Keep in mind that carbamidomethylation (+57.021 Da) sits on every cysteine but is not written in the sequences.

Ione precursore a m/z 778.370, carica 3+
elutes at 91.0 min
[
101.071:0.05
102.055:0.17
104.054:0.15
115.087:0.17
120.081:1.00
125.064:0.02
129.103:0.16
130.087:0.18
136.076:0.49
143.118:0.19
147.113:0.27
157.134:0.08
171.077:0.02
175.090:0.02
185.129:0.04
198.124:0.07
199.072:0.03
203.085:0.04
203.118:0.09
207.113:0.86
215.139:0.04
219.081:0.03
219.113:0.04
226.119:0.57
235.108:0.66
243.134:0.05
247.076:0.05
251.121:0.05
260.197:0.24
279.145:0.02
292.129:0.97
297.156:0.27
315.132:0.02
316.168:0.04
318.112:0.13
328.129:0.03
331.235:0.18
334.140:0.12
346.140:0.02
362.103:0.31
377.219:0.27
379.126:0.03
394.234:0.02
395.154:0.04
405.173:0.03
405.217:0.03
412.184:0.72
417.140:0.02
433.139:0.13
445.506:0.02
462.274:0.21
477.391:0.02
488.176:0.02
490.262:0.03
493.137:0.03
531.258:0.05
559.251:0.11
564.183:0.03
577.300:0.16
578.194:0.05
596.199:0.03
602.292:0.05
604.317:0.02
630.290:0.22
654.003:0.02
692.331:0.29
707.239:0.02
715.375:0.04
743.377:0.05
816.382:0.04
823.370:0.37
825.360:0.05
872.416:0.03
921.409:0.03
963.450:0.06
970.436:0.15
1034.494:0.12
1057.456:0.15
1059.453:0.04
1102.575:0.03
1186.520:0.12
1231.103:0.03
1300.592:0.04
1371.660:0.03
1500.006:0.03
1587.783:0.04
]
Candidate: AYGIPQADFALESFMDDMALK (confidence 99%)
Modified residues: none
Formula: C105H157N23O33S2
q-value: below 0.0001
Source protein: Aldehyde oxidase/xanthine dehydrogenase a/b hammerhead domain-containing protein (HMPREF9195_01260, A0AA87TGM8)
Order not shown by the fragments: A1-Y2, P5-D8
Ions assigned:
| m/z | ion |
|---|---|
| 101.071 | Imm-Q |
| 102.055 | Imm-E |
| 104.054 | Imm-M |
| 120.081 | Imm-F |
| 129.103 | y(1)-H2O |
| 130.087 | y(1)-NH3 |
| 136.076 | Imm-Y |
| 147.113 | y(1) |
| 157.134 | internal AL-CO |
| 175.090 | internal MA-CO |
| 185.129 | internal AL |
| 198.124 | internal PQ-CO |
| 203.085 | internal MA |
| 207.113 | a(2) |
| 215.139 | internal LE-CO |
| 219.081 | internal MD-CO |
| 219.113 | internal FA |
| 226.119 | internal PQ |
| 235.108 | b(2) |
| 243.134 | internal LE |
| 247.076 | internal MD |
| 260.197 | y(2) |
| 292.129 | b(3) |
| 297.156 | internal PQA |
| 315.132 | internal QAD |
| 316.168 | internal MAL |
| 318.112 | internal DMA |
| 331.235 | y(3) |
| 334.140 | internal ADF |
| 362.103 | internal MDD |
| 377.219 | a(4) |
| 405.217 | b(4) |
| 412.184 | y(7)^2 |
| 433.139 | internal DDMA |
| 462.274 | y(4) |
| 559.251 | internal PQADF |
| 577.300 | y(5) |
| 630.290 | internal PQADFA |
| 692.331 | y(6) |
| 816.382 | b(8) |
| 823.370 | y(7) |
| 963.450 | b(9) |
| 970.436 | y(8) |
| 1034.494 | b(10) |
| 1057.456 | y(9) |
| 1186.520 | y(10) |

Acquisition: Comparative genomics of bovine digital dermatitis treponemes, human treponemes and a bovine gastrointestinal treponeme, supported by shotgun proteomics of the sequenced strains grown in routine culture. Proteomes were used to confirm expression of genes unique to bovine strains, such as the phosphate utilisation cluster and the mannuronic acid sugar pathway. Sample details: material: cell pellet. Protease used: trypsin. Acquisition instrument: Q Exactive.